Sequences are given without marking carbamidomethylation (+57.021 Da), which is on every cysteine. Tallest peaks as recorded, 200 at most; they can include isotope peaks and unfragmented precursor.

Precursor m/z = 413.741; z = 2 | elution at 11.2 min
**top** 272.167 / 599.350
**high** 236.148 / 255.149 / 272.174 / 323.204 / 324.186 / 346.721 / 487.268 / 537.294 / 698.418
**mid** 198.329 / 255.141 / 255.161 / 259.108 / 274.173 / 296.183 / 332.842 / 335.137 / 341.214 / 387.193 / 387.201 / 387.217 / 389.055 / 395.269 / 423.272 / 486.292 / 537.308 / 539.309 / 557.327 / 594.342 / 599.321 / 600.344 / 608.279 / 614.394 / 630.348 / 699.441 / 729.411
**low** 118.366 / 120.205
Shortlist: {"QVLVDPR": "99%"}
Modifications: none
Monoisotopic mass: 825.4709 Da
Cleavages seen: 5 of 6
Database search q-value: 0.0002
Marked peaks: y2+ (272.174), y3+ (387.201), y5+ (599.350), y6+ (698.418), b3+ (341.214), y2-NH3+ (255.149), b3-H2O+ (323.204), b3-NH3+ (324.186), b5-H2O+ (537.308)

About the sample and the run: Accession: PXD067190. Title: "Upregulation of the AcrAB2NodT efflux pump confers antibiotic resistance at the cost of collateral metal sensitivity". Taxon: Caulobacter vibrioides. The study asks what physiological cost comes from constitutive upregulation of the AcrAB2NodT efflux pump in a Caulobacter vibrioides tipR deletion mutant, which is sensitive to copper and other transition metals. Whole-cell proteomes of exponential-phase cultures, treated with copper for one hour, were analysed by LC-MS/MS. The sample: material: whole cells (total protein fraction). Protease for the digest: trypsin. Analysis was carried out on timsTOF Pro.